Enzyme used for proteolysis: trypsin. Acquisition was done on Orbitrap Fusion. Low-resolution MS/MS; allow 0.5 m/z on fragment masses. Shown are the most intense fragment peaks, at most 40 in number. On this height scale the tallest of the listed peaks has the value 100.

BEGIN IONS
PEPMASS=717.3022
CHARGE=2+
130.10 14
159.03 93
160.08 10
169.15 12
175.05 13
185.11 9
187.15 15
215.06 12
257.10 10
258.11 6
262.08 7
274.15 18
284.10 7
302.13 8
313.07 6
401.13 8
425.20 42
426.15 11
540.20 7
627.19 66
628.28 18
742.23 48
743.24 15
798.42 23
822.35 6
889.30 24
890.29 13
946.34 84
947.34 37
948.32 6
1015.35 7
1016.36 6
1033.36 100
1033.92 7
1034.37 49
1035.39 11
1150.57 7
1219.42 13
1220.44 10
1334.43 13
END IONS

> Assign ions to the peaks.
[(175.05, "y_1 +R"), (262.08, "y_2 +S"), (425.20, "y_3 +Y"), (540.20, "y_4 +D"), (627.19, "y_5 +S"), (742.23, "y_6 +D"), (889.30, "y_7 +F"), (946.34, "y_8 +G"), (1033.36, "y_9 +S"), (1219.42, "y_10 +W"), (1334.43, "y_11 +D"), (215.06, "b_2 +VD"), (401.13, "b_3 +W"), (1015.35, "y_9-H2O"), (187.15, "a_2"), (159.03, "imm. W"), (426.15, "y_3 iso1"), (628.28, "y_5 iso1"), (743.24, "y_6 iso1"), (890.29, "y_7 iso1"), (947.34, "y_8 iso1"), (1220.44, "y_10 iso1")]

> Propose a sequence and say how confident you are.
{"VDWSGFDSDYSR": 0.99}

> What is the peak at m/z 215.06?
m/z 215.06: b_2, the first 2 residues (VD), charge 1+.

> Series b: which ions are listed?
b2 and b3.

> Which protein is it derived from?
Beta-ketoacyl synthase (Tery_3819, Q10Y11), residues 871 to 882.

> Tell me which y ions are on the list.
y1, y2, y3, y4, y5, y6, y7, y8, y9, y10 and y11.